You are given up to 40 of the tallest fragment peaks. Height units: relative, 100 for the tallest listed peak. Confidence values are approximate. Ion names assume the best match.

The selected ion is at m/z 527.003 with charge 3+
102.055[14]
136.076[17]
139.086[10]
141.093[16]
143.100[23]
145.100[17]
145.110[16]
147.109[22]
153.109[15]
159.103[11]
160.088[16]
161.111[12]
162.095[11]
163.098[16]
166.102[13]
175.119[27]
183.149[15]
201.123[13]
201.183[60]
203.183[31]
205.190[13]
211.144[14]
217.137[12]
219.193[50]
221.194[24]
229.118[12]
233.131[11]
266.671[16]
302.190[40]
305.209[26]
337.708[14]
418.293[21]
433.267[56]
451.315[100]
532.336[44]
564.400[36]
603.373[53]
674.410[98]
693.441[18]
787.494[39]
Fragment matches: y1 (451.32), y2 (564.40), y3 (693.44), b1 (433.27), b2 (532.34), b3 (603.37), b4 (674.41), b5 (787.49), internal-VE-CO (201.12), internal-VE (229.12), immonium E (102.06), tag ion (305.21)
Peptide: [+304.2054]-QVAALVELK[+304.2054]
Posterior probability: 0.99
Runners-up: nothing close
Mods: an iTRAQ 8-plex tag on the N-terminus and an iTRAQ 8-plex tag on K9 | Bonds covered: 8 of 8 | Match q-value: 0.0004 | Protein match: Polyphosphate kinase (ppk, B0JFJ0) | Location: 427-435 | Species: Microcystis aeruginosa | Precursor neutral mass: 1577.987 Da

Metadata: The sample originates from Microcystis aeruginosa. Sample conditions: strain: FACHB-905; material: cells; medium: BG-11 with varied phosphorus; time: 7 days; mixed conditions: phosphorus 5.4 mg/L (2 replicates), 0.054 mg/L (3 replicates), 0 mg/L (3 replicates); fraction: SCX fraction 5. Proteins were proteolysed with trypsin. MS/MS on Q Exactive HF, fragmentation by HCD.